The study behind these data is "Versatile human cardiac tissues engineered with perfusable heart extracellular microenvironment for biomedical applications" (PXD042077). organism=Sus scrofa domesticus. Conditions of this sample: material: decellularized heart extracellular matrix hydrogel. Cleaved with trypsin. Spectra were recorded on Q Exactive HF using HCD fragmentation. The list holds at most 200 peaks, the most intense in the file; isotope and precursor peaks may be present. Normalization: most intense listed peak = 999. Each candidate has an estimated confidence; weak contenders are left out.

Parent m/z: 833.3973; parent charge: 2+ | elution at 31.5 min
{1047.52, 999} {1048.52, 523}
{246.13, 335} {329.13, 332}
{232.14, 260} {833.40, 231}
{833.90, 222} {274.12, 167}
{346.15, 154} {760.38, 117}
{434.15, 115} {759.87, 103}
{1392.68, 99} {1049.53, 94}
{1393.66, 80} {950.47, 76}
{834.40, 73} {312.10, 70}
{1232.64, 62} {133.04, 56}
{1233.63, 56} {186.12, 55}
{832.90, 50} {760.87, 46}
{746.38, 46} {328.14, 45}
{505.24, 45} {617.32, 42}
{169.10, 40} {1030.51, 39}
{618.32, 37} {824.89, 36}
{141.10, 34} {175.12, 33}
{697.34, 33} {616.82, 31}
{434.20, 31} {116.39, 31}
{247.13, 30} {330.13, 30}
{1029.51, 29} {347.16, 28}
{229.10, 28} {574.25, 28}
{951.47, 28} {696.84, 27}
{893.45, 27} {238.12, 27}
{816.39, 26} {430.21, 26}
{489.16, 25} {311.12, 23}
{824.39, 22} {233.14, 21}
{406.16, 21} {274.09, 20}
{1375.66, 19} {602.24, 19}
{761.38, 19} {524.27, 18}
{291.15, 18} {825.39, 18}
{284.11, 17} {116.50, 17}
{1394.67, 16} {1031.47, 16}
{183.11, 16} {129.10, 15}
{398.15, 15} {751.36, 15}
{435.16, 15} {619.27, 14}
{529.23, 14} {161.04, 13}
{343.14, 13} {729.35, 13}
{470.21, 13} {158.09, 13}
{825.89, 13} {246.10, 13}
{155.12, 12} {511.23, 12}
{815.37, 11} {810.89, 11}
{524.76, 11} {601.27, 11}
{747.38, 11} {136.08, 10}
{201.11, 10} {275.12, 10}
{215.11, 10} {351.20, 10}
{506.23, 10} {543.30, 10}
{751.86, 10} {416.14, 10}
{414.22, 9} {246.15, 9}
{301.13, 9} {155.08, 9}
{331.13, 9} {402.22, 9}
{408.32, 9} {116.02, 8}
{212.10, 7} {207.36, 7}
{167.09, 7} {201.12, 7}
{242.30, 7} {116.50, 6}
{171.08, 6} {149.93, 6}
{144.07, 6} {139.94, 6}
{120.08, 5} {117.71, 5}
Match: C(cam)IC(cam)K(cam)PGFQLASDGR
ID confidence: good
Alternatives: n/a
Modifications: carbamidomethylation on C1, carbamidomethylation on C3 and carbamidomethylation on K4; Monoisotopic mass: 1664.7763 Da; Mass error: +2.3 ppm; Intensity explained: 72%; Neutral mass: 1664.780 Da
Peak labels:
120.08 → imm. F
133.04 → a1
155.08 → internal PG
158.09 → y1-NH3
175.12 → y1
215.11 → y2-NH3
232.14 → y2
233.14 → y2 iso1
246.13 → a2
247.13 → a2 iso1
274.12 → b2
275.12 → b2 iso1
331.13 → internal ASDG
346.15 → internal C(cam)K(cam)
347.16 → internal C(cam)K(cam) iso1
406.16 → a3
416.14 → b3-H2O
430.21 → internal PGFQ
434.15 → b3
434.20 → y4
435.16 → b3 iso1
505.24 → y5
524.27 → y10++
601.27 → b4-H2O
602.24 → b4-NH3
616.82 → y11++
617.32 → y11++ iso1
619.27 → b4
696.84 → y12++
697.34 → y12++ iso1
729.35 → y7-NH3
746.38 → y7
747.38 → y7 iso1
824.39 → precursor-H2O++
824.89 → precursor-NH3++
825.39 → precursor-NH3++ iso1
825.89 → precursor-NH3++ iso2
833.40 → precursor++
833.90 → precursor++ iso1
834.40 → precursor++ iso2
893.45 → y8
950.47 → y9
951.47 → y9 iso1
1029.51 → y10-H2O
1030.51 → y10-NH3
1047.52 → y10
1048.52 → y10 iso1
1049.53 → y10 iso2
1232.64 → y11
1233.63 → y11 iso1
1375.66 → y12-NH3
1392.68 → y12